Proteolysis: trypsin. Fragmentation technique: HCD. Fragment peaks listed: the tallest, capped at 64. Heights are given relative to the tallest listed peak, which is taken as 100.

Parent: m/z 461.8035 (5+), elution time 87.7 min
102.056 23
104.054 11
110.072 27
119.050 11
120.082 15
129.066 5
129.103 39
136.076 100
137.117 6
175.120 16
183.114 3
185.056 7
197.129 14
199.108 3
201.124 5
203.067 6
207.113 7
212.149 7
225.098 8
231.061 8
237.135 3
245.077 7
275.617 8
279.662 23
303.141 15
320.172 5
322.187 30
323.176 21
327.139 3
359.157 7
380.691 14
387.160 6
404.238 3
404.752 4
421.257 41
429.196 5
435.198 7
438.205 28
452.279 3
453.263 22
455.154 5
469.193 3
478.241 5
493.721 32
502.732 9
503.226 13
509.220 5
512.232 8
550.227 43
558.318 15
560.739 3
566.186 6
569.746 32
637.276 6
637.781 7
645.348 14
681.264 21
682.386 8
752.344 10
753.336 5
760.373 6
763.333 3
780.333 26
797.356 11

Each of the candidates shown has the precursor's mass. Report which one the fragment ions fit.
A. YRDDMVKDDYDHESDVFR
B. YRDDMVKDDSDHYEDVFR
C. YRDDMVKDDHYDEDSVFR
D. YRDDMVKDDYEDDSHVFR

D, that is, YRDDMVKDDYEDDSHVFR. Matches (b and y ions) = 15 for A, 13 for B, 14 for C and 21 for D.

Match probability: 99%
Interpreted peaks: 136.08 Imm-Y, 550.23 b(4), 421.26 y(3), 569.75 b(9)++, 493.72 y(8)-H2O++, 322.19 y(2), 438.21 y(7)++, 110.07 Imm-H, 780.33 b(6), 102.06 Imm-E, 279.66 y(4)++, 681.26 b(5), 323.18 y(5)++, 175.12 y(1), 558.32 y(4), 120.08 Imm-F, 303.14 b(2)-NH3, 380.69 y(6)++, 645.35 y(5), 503.23 b(8)-H2O++, 104.05 Imm-M, 752.34 a(6), 502.73 y(8)++, 231.06 int. DD, 225.10 int. SH, 512.23 b(8)++, 275.62 b(4)++, 359.16 int. KDD, 185.06 int. DS-H2O, 245.08 int. ED, 435.20 b(3), 203.07 int. DS, 387.16 int. RDD, 760.37 y(6), 455.15 int. DDSH, 429.20 y(7)-H2O++, 320.17 b(2), 509.22 y(12)+++, 560.74 b(9)-H2O++, 763.33 y(12)++, 237.14 int. HV